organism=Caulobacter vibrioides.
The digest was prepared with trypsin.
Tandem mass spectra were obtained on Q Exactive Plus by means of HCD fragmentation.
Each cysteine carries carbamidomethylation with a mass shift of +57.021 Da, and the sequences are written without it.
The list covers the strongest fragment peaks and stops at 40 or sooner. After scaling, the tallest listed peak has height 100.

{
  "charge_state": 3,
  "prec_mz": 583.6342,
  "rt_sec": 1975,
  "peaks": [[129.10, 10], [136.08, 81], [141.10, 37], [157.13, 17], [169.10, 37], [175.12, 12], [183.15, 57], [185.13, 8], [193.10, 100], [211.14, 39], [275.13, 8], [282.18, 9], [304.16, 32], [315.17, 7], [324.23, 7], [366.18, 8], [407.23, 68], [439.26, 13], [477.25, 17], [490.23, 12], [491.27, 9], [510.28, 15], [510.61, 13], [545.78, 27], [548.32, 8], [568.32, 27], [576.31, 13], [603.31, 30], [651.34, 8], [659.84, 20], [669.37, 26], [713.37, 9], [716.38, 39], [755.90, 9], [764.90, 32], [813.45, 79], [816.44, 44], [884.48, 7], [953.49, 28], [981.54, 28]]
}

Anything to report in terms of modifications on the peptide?
No.

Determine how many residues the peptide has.
Its length is 16 residues.

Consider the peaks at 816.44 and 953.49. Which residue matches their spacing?
For a gap of 137.05, the match is histidine (H), with residue mass 137.06.

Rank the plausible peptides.
1. GYPLLDHHFTPRPGAA (prob. 0.99)

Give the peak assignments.
315.17 (y4), 568.32 (y6 +PR), 669.37 (y7 +T), 816.44 (y8 +F), 953.49 (y9 +H), 477.25 (y9 2+), 545.78 (y10 2+ +H), 659.84 (y12 2+ +LD), 716.38 (y13 2+ +L), 764.90 (y14 2+ +P), 755.90 (y14-H2O 2+), 193.10 (a2), 183.15 (int. PL-CO), 211.14 (int. PL), 275.13 (int. HH), 324.23 (int. PLL), 366.18 (int. LDH), 576.31 (int. PLLDH), 713.37 (int. PLLDHH), 136.08 (immonium Y)

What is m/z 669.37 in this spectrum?
You are looking at y7 at m/z 669.37, which corresponds to the last 7 residues (TPRPGAA), charge 1+.

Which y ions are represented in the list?
y4, y6, y7, y8, y9, y10, y12, y13 and y14.

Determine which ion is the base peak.
The signal at m/z 193.10 is annotated a2: the first 2 residues (GY), charge 1+, minus CO.

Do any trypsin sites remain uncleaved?
No missed cleavages.